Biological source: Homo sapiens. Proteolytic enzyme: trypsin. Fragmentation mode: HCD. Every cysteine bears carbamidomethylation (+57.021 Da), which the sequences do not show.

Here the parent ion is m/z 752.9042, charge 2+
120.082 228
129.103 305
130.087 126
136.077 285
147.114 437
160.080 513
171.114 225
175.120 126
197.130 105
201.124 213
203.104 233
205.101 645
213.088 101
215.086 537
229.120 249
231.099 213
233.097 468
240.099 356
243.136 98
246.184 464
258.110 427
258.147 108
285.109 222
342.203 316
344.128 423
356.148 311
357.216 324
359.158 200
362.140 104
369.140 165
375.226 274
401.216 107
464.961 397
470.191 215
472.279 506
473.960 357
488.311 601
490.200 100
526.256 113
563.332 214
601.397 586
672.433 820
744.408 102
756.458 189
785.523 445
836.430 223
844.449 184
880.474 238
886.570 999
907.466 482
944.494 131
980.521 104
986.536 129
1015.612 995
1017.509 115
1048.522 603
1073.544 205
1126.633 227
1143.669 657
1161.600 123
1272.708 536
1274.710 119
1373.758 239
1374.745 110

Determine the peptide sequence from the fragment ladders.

The precursor sits at m/z 752.9042 with charge 2+, so the neutral mass is 1503.794 Da.

y-ion ladder, read starting at the C-terminus, from H2O plus a proton (19.018):
y1 147.114: +128.096 = K
y2 246.184: +99.070 = V
y3 375.226: +129.042 = E
y4 488.311: +113.085 = L/I
y5 601.397: +113.086 = L/I
y6 672.433: +71.036 = A
y7 785.523: +113.090 = L/I
y8 886.570: +101.047 = T
y9 1015.612: +129.042 = E
y10 1143.669: +128.057 = Q
y11 1272.708: +129.039 = E
y12 1373.758: +101.050 = T
Step from the final y ion to the whole peptide (MH+): 131.04 = M

Beginning at a proton (1.007), read the b ions from the N-terminus:
b2 233.097: +232.090 = a gap, perhaps M + T
b3 362.140: +129.043 = E
b4 490.200: +128.060 = Q
b 1017.509: +527.309 = an unread stretch

So the match is MTEQETLALLEVK, and its mass works out to 1503.785 Da. The steps do not tell L from I, so the letters chosen there are not shown by the ladders.

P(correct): 0.99
Fragment assignments:
* 129.103 = y1-H2O
* 130.087 = y1-NH3
* 147.114 = y1
* 201.124 = EV-CO internal
* 203.104 = TE-CO internal
* 205.101 = a2
* 213.088 = TE-H2O internal
* 215.086 = b2-H2O
* 229.120 = EV internal
* 231.099 = TE internal
* 233.097 = b2
* 240.099 = EQ-H2O internal
* 243.136 = LE internal
* 246.184 = y2
* 258.110 = EQ internal
* 342.203 = LEV internal
* 344.128 = b3-H2O
* 357.216 = y3-H2O
* 359.158 = TEQ internal
* 362.140 = b3
* 375.226 = y3
* 488.311 = y4
* 490.200 = b4
* 563.332 = y10-H2O++
* 601.397 = y5
* 672.433 = y6
* 785.523 = y7
* 886.570 = y8
* 1015.612 = y9
* 1017.509 = b9
* 1126.633 = y10-NH3
* 1143.669 = y10
* 1272.708 = y11
* 1373.758 = y12